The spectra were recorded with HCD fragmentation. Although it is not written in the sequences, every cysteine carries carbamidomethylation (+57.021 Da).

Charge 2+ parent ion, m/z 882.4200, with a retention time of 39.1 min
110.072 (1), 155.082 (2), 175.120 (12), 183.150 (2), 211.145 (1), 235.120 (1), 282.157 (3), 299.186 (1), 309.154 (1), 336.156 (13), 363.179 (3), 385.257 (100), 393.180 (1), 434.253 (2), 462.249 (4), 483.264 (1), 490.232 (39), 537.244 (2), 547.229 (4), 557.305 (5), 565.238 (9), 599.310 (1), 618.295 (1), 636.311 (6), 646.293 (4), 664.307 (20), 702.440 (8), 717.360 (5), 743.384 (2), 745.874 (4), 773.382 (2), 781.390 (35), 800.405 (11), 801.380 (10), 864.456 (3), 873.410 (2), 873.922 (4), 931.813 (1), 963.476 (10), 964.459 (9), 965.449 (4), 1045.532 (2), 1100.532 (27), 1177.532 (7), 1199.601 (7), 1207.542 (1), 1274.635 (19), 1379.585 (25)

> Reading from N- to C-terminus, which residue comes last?
R, that is, arginine.

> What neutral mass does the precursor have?
The calculation (m/z − 1.00728) × 2 returns 1762.825 Da.

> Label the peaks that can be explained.
immonium H = 110.072 | internal GP = 155.082 | y1 = 175.120 | internal PI-CO = 183.150 | internal PI = 211.145 | internal PH = 235.120 | internal AGPH = 363.179 | y3 = 385.257 | y4-NH3 = 483.264 | a6 = 537.244 | b6-H2O = 547.229 | y5 = 557.305 | b6 = 565.238 | a7 = 636.311 | b7-H2O = 646.293 | b7 = 664.307 | y12 2+ = 717.360 | y6 = 743.384 | y13 2+ = 745.874 | y14 2+ = 781.390 | y7 = 800.405 | precursor-H2O 2+ = 873.410 | y8 = 963.476 | y9 = 1100.532 | y10 = 1199.601 | b11 = 1207.542 | b13 = 1379.585

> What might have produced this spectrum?
  SDAGPHVHYGWGDPIR, probability 0.99

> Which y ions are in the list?
y1, y3, y5, y6, y7, y8, y9, y10, y12, y13 and y14.

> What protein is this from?
Fibroblast growth factor 19 (FGF19, O95750), residues 28 to 43.

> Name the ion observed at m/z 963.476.
The ion y8 gives the peak at m/z 963.476; it corresponds to the last 8 residues (YGWGDPIR), charge 1+.

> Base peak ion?
Peak at m/z 385.257, assigned y3: the last 3 residues (PIR), charge 1+.